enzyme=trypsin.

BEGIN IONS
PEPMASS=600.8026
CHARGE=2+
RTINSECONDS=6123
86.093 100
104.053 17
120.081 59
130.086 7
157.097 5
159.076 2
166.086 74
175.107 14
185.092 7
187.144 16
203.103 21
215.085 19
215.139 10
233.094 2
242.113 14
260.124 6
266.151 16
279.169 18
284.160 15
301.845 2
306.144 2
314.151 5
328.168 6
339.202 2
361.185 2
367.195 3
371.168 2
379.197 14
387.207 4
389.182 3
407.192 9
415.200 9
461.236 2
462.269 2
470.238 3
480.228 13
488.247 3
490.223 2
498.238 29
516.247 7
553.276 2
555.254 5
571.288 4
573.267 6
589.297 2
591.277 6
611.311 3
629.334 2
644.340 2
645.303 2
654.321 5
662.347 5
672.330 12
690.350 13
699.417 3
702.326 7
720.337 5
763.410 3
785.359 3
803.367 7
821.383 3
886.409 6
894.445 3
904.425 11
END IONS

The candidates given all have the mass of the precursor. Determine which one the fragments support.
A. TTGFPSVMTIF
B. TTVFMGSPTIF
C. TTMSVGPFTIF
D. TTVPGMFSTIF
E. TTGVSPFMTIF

Choice A, TTGFPSVMTIF.

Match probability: 0.99
Fragment annotation:
* 166.086 = y1 +F
* 279.169 = y2 +I
* 203.103 = b2 +TT
* 260.124 = b3 +G
* 407.192 = b4 +F
* 591.277 = b6 +PS
* 690.350 = b7 +V
* 821.383 = b8 +M
* 185.092 = b2-H2O
* 242.113 = b3-H2O
* 389.182 = b4-H2O
* 573.267 = b6-H2O
* 672.330 = b7-H2O
* 803.367 = b8-H2O
* 904.425 = b9-H2O
* 175.107 = a2
* 379.197 = a4
* 662.347 = a7
* 159.076 = internal-TG
* 187.144 = internal-TI-CO
* 215.085 = internal-MT-H2O
* 215.139 = internal-TI
* 233.094 = internal-MT
* 266.151 = internal-PSV-H2O
* 284.160 = internal-PSV
* 306.144 = internal-TGF
* 415.200 = internal-PSVM
* 516.247 = internal-PSVMT
* 629.334 = internal-PSVMTI
* 104.053 = Imm-M
* 120.081 = Imm-F